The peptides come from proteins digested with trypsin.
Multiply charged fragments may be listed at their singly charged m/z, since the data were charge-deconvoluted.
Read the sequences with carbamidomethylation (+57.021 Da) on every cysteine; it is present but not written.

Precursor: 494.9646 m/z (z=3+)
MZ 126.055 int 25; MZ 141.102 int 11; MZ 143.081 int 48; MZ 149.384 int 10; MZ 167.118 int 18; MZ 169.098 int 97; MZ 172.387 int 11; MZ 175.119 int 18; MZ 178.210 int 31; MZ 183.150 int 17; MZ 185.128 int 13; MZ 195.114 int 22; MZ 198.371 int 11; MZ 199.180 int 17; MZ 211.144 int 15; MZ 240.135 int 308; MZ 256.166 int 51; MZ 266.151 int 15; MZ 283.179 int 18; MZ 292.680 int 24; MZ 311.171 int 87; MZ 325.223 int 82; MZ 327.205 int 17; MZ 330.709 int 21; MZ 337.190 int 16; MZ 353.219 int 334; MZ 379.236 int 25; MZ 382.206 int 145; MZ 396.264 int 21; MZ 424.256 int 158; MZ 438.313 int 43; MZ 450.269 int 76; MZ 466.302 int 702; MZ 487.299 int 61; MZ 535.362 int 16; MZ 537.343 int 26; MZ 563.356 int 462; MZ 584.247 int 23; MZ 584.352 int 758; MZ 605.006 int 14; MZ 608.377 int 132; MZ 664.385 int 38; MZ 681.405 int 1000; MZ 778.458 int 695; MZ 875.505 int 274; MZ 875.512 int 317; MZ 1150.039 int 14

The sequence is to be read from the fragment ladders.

From precursor m/z 494.9646 and charge 3+, the neutral mass comes to 1481.872 Da.

Reading the y ions from the C-terminus, with water plus a proton (19.018) as the start:
y1 175.119: +156.101 = R
y 487.299: +312.180 = a gap, not read here
y 584.352: +97.053 = P
y 681.405: +97.053 = P
y 778.458: +97.053 = P
y 875.512: +97.054 = P
Difference between MH+ and the last y ion: 607.37 = a gap, not read here

b series from the N-terminal end, starting value H+ (1.007):
b2 143.081: +142.074 = possibly A + A
b3 240.135: +97.054 = P
b4 311.171: +71.036 = A
b5 382.206: +71.035 = A
b7 608.377: +226.171 = possibly L/I + L/I

Putting the steps together: [142.074]PAA[226.171]PPPP[312.180]R. This is not a full sequence.

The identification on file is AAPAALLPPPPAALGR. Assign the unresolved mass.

Gap 142.074 -> AA (142.074)
Gap 226.171 -> LL (226.168)
Gap 312.180 -> AALG (312.180)
The whole peptide comes to 1481.872 Da, against 1481.872 measured.

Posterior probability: 0.99
Peak annotations:
175.119: y1
487.299: y5
584.352: y6
292.680: y6++
681.405: y7
778.458: y8
875.512: y9
143.081: b2
240.135: b3
311.171: b4
382.206: b5
608.377: b7
283.179: a4
141.102: int AP-CO
167.118: int PP-CO
169.098: int AP
183.150: int LP-CO
185.128: int AL
195.114: int PP
211.144: int LP
256.166: int AAL
266.151: int PPA
353.219: int PAAL
450.269: int PPAAL
466.302: int PAALL
563.356: int PAALLP